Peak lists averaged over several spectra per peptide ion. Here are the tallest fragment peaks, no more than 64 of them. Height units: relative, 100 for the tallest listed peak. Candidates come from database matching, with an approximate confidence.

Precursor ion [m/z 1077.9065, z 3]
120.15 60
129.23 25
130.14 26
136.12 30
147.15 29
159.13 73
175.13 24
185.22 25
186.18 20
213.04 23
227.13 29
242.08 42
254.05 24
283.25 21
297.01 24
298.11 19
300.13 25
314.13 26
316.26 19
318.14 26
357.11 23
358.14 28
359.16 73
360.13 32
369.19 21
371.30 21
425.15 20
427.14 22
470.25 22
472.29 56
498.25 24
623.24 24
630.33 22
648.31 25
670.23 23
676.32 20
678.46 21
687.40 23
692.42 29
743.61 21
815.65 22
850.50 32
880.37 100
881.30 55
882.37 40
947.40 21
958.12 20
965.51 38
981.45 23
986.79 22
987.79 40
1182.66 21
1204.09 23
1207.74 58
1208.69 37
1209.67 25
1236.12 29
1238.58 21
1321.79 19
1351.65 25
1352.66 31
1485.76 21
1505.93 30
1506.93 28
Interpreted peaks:
147.15: y1+ +K
359.16: y3+ +LV
472.29: y4+ +I
692.42: y6+ +GY
850.50: y8+ +SA
965.51: y9+ +D
1207.74: y11+ +EL
1505.93: y14+ +GQI
318.14: b3+ +GLF
1485.76: b14+
743.61: b14++
130.14: y1-NH3+
300.13: b3-H2O+
1182.66: b22-H2O++
120.15: immonium F
136.12: immonium Y
1208.69: y11+ isotope
1506.93: y14+ isotope
Potential peptides:
1. GLFYGIGHTPNSQLLQGQIELDSAGYILVK (very likely)
Chemical formula: C148H231N37O44; Backbone bonds with an ion: 10 of 29; Residues the ladder does not order: G1-F3, Y4-L14, L15-Q16, G17-I19, E20-L21, S23-A24, G25-Y26, L28-V29

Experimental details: The sample under study is from Zea mays. MS2 fragmentation method: HCD. Fragment m/z values are accurate only to about 0.5.